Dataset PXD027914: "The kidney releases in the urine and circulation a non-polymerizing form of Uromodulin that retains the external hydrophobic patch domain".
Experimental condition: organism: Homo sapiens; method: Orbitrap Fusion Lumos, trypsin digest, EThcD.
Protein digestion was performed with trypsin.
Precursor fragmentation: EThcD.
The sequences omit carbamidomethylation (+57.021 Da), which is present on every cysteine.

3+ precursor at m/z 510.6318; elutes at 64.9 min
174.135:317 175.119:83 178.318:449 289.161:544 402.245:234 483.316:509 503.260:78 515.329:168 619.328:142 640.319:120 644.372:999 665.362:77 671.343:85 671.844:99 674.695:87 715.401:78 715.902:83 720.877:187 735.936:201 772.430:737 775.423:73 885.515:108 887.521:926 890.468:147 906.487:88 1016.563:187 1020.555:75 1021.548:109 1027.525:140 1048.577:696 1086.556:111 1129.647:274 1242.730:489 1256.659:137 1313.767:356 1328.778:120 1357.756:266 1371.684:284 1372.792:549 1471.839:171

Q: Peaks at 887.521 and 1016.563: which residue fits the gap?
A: That is a gap of 129.042, so it matches glutamate (E) (residue mass 129.043).

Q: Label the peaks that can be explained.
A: c5 644.372, z7 887.521, c6 772.430, c8 1048.577, c11 1372.792, c2 289.161, z4 483.316, z10 1242.730, c1 174.135, z9 1129.647, z11 1357.756, c3 402.245, z8 1016.563, c4 515.329, c7 885.515, y1 175.119

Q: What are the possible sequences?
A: RDLLEQLYKPVR
Chance of being right: 99%